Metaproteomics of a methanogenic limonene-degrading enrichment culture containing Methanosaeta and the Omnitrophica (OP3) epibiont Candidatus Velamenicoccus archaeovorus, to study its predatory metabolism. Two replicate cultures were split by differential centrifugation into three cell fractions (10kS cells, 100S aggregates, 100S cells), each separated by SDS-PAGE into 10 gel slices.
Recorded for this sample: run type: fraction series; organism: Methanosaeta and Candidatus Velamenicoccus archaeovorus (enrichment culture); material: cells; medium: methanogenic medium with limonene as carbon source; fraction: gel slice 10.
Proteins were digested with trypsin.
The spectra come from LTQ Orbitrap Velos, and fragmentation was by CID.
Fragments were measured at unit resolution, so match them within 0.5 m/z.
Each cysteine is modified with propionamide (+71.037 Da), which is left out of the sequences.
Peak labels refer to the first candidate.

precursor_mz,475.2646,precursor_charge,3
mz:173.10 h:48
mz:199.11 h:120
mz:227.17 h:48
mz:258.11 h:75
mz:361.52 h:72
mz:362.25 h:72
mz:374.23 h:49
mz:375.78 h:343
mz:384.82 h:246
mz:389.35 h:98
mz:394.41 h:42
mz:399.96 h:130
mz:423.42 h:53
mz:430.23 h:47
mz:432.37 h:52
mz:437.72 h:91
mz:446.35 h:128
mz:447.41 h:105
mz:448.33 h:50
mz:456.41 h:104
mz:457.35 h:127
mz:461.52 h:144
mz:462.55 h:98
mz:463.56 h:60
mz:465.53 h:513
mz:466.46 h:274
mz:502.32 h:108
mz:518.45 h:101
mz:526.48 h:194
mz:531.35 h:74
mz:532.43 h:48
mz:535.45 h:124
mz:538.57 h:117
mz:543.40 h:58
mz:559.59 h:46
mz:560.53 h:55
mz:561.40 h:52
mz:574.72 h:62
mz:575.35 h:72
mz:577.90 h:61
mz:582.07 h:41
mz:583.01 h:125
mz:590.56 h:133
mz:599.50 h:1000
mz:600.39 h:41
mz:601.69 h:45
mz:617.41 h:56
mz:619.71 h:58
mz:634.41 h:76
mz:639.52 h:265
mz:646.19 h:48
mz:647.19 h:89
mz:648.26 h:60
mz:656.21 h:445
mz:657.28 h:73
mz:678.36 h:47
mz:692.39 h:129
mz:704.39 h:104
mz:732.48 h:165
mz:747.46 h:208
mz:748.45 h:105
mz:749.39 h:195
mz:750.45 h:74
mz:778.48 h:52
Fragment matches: {"389.35": "y3 +IEK", "502.32": "y4 +L", "535.45": "y9²⁺", "599.50": "y10²⁺ +K", "437.72": "y11³⁺ +L", "227.17": "b2 +LL", "518.45": "b9²⁺", "258.11": "y2-H2O", "375.78": "y6-H2O²⁺", "199.11": "a2", "639.52": "y5 or b11²⁺", "656.21": "y11²⁺ or b6"}
Proposed peptide: LLKEGDEHLIEK (confidence 0.99)
Chemical formula: C63H106N16O21 | Calculated monoisotopic mass: 1422.7718 Da | Order not fixed by the main ion series: E4-H8, I10-K12